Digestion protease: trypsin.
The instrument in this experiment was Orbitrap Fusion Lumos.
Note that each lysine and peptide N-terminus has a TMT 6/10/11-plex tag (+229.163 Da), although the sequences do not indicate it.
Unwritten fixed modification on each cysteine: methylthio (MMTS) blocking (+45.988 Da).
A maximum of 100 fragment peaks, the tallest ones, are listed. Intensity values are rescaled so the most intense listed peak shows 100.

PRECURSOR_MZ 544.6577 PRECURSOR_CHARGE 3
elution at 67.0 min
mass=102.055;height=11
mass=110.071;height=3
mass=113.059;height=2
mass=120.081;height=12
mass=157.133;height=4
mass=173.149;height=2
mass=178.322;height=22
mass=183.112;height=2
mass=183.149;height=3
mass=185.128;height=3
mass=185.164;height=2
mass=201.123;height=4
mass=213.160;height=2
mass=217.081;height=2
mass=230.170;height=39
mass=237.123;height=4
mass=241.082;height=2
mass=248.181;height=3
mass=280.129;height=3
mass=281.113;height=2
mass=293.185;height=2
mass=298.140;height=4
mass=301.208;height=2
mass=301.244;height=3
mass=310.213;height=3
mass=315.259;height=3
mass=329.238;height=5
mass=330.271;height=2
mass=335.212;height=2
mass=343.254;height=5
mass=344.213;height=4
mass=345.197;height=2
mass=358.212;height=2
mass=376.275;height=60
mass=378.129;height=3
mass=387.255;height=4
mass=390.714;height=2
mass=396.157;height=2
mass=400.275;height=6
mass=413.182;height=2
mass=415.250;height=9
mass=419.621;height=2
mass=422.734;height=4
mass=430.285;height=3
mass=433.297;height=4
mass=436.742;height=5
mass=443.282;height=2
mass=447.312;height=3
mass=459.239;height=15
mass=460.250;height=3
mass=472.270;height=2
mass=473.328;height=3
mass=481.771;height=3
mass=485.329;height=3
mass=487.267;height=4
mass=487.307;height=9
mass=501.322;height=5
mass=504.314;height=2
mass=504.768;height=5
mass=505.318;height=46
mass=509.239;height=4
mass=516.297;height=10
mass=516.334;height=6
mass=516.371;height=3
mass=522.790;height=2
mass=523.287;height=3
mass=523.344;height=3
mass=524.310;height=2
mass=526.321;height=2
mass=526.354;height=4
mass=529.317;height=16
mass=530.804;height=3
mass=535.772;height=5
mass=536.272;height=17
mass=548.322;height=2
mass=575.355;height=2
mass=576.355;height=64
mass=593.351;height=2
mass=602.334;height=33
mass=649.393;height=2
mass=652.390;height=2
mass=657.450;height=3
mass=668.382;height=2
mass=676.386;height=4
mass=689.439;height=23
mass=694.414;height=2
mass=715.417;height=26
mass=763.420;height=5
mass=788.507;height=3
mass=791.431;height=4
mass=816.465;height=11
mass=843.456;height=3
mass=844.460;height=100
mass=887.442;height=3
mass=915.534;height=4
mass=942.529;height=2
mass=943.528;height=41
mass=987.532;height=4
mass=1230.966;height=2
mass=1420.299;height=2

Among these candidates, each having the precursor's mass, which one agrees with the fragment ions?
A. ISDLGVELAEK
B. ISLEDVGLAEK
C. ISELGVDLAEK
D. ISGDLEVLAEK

Answer: D
Matches (b and y ions) = 8 for A, 7 for B, 7 for C and 12 for D.

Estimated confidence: 99%
Annotation: 844.460 is b6 | 576.355 is y3 | 376.275 is y1 | 505.318 is y2 | 943.528 is b7 | 230.170 is whole tag | 602.334 is b4 | 715.417 is b5 | 689.439 is y4 | 816.465 is a6 | 102.055 is immonium E | 487.307 is b3 | 343.254 is b1 | 157.133 is internal LA-CO | 915.534 is a7 | 315.259 is a1 | 430.285 is b2 | 788.507 is y5 | 185.128 is internal LA | 185.164 is internal VL-CO | 213.160 is internal VL